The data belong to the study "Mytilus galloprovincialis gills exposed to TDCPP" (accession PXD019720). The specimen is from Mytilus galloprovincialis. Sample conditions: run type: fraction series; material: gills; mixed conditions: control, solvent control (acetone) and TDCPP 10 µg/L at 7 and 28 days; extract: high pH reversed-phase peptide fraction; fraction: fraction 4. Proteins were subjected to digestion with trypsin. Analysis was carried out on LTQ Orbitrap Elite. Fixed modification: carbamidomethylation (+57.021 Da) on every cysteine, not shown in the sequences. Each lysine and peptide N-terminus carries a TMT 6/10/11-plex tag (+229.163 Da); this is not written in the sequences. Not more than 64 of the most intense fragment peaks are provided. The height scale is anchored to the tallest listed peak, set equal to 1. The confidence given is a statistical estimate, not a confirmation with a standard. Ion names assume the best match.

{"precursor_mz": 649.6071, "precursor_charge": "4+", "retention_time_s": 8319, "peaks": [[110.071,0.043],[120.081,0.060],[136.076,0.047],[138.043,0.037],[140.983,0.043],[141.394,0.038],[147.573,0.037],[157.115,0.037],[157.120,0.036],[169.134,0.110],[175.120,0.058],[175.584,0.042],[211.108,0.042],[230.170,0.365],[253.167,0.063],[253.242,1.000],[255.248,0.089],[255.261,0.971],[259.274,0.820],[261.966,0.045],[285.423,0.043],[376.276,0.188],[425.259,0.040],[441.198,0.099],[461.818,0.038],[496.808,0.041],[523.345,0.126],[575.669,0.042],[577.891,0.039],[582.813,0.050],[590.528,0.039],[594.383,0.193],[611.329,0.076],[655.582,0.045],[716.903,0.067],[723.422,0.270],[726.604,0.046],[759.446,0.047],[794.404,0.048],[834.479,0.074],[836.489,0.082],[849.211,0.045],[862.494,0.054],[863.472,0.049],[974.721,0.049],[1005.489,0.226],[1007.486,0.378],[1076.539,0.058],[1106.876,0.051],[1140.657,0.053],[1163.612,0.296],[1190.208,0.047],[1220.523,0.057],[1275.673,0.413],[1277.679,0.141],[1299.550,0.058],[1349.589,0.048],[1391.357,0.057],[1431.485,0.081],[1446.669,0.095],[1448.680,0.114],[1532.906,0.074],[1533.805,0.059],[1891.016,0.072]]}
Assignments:
376.276: y1 +K
523.345: y2 +F
594.383: y3 +A
723.422: y4 +E
496.808: y6^2+ +LR
716.903: y10^2+
1163.612: b6
862.494: y5-17
120.081: imm. F
230.170: tag ion
Likeliest peptide: KMENSDPVEDLREAFK, probability 90%
Modifications: only the fixed ones | Elemental formula: C105[13C]12H190N25[15N]3O35S | Matched intensity: 20% | Bonds covered: 6 of 15 | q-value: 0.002 | Neutral mass: 2594.399 Da | Stretches of unproven order: K1-D6, P7-D10, L11-R12